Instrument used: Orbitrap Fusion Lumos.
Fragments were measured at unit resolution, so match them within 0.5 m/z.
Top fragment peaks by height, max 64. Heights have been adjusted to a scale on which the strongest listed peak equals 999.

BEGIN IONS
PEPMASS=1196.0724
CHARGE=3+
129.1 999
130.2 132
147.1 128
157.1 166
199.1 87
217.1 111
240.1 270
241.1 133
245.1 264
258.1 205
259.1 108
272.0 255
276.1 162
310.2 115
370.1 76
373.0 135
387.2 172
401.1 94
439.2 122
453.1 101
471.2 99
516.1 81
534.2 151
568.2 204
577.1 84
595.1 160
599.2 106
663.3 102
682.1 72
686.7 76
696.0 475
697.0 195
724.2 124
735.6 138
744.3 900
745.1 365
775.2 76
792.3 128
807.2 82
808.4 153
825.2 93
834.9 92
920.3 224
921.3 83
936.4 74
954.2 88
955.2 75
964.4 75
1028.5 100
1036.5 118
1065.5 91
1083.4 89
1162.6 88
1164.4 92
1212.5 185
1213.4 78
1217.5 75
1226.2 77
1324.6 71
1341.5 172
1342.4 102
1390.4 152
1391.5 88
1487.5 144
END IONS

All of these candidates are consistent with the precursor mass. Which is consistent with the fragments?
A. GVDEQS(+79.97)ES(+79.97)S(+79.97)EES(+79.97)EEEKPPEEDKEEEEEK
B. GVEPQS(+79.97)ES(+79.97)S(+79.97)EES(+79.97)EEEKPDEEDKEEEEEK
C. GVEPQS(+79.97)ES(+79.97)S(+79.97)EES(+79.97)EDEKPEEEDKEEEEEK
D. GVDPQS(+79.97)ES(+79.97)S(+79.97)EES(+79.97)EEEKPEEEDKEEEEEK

The answer is A, GVDEQS(+79.97)ES(+79.97)S(+79.97)EES(+79.97)EEEKPPEEDKEEEEEK. The number of matched b and y ions is 16 for A, 10 for B, 10 for C and 9 for D.

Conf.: secure, 99%
Peak annotations: 129.1 [a2 or y1-H2O], 147.1 [y1], 157.1 [b2], 258.1 [y2-H2O], 272.0 [b3], 276.1 [y2], 387.2 [y3-H2O], 401.1 [b4], 534.2 [y4], 663.3 [y5], 696.0 [b6 or y11++], 724.2 [y17+++], 744.3 [y12++], 775.2 [y6-NH3], 792.3 [y6], 807.2 [b7-H2O], 808.4 [y13++ or b13-H3PO4++], 825.2 [b7], 920.3 [y7], 921.3 [y7 13C], 964.4 [y22+++], 1036.5 [y17-H3PO4++], 1164.4 [y9], 1390.4 [y11], 1391.5 [y11 13C], 1487.5 [y12]